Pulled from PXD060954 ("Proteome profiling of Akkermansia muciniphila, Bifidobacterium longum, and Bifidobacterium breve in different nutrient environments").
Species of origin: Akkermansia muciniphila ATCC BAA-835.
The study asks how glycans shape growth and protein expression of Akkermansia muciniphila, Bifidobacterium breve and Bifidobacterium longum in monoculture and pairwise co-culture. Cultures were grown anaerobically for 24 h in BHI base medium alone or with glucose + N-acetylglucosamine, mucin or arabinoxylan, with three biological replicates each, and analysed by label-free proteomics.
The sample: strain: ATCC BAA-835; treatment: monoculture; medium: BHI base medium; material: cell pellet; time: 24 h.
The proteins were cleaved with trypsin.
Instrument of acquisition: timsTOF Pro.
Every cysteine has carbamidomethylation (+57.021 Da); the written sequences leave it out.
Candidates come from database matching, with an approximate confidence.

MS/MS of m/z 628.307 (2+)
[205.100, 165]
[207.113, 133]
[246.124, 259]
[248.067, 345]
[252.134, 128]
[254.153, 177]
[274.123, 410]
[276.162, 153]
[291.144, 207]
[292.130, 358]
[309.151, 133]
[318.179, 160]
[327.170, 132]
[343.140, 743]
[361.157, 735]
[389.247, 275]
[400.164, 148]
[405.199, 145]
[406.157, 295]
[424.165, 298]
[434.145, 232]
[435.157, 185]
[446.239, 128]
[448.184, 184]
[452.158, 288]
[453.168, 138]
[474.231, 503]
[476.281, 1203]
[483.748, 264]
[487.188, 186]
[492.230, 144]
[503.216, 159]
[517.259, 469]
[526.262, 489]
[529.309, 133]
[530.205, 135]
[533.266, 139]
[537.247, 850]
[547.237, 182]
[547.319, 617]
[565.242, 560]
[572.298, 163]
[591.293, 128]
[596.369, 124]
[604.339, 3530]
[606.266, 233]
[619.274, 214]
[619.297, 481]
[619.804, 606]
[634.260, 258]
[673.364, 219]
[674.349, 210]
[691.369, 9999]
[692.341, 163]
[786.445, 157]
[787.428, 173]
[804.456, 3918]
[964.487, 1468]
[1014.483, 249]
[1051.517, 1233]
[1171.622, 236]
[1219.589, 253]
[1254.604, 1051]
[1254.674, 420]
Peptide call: GFSCLSGASLTR
Certainty: 99%
Lower-ranked matches: none
Modifications: only the fixed ones
Elemental formula: C52H86N16O18S
Calculated monoisotopic mass: 1254.6027 Da
Share of listed intensity explained: 79%
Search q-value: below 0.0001
Protein: Citramalate synthase (Amuc_2039, B2UP78)
Taxon: Akkermansia muciniphila
Measured neutral mass: 1254.599 Da
Ions assigned:
y2 +TR	276.162
y3 +L	389.247
y4 +S	476.281
y5 +A	547.319
y6 +G	604.339
y7 +S	691.369
y8 +L	804.456
y9 +C	964.487
y10 +S	1051.517
y10++	526.262
b3 +GFS	292.130
b4 +C	452.158
b5 +L	565.242
y5-H2O	529.309
y7-H2O	673.364
y7-NH3	674.349
y8-H2O	786.445
y8-NH3	787.428
y9-NH3++	474.231
y10-H2O++	517.259
b4-H2O	434.145
b5-H2O	547.237
b6-H2O	634.260
a4	424.165
a5	537.247
prec-H2O++	619.297
CL-CO internal	246.124
SC internal	248.067
CL internal	274.123
SCLS internal	448.184
prec-H2O++ isotope	619.804